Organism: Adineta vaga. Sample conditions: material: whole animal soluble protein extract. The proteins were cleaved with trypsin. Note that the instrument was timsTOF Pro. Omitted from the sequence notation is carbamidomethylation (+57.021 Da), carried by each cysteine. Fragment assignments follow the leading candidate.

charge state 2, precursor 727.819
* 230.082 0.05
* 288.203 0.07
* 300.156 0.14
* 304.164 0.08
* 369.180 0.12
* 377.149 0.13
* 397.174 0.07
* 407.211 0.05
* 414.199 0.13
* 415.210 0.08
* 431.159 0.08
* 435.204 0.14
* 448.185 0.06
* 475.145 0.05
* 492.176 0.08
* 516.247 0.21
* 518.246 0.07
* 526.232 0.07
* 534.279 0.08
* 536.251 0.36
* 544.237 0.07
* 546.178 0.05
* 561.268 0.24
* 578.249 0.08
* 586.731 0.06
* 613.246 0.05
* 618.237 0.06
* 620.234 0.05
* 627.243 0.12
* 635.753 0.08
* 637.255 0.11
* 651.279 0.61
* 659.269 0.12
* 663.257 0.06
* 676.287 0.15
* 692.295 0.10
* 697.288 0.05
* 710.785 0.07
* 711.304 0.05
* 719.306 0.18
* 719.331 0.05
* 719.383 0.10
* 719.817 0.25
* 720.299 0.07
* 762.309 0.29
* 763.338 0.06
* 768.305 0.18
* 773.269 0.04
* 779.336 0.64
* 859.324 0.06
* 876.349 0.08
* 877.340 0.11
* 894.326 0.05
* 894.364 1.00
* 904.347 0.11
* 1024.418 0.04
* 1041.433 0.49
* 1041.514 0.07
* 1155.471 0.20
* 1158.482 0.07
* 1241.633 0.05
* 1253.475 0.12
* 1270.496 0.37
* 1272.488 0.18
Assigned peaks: 304.164 [y2] | 435.204 [y3] | 536.251 [y4] | 651.279 [y5] | 779.336 [y6] | 894.364 [y7] | 1041.433 [y8] | 1155.471 [y9] | 578.249 [y9 2+] | 1270.496 [y10] | 635.753 [y10 2+] | 692.295 [y11 2+] | 300.156 [b3] | 414.199 [b4] | 561.268 [b5] | 676.287 [b6] | 518.246 [y4-H2O] | 762.309 [y6-NH3] | 876.349 [y7-H2O] | 877.340 [y7-NH3] | 1024.418 [y8-NH3] | 1253.475 [y10-NH3] | 627.243 [y10-NH3 2+] | 397.174 [b4-NH3] | 544.237 [b5-NH3] | 659.269 [b6-NH3] | 719.306 [prec-NH3 2+] | 377.149 [int. DNF] | 492.176 [int. DNFD]
Proposed peptide: ALDNFDQDTMER, near certain, 99%
Modified residues: none; Chemical formula: C59H91N17O24S; Monoisotopic mass: 1453.6144 Da; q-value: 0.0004; Neutral mass: 1453.623 Da; Order not shown by the fragments: E11-R12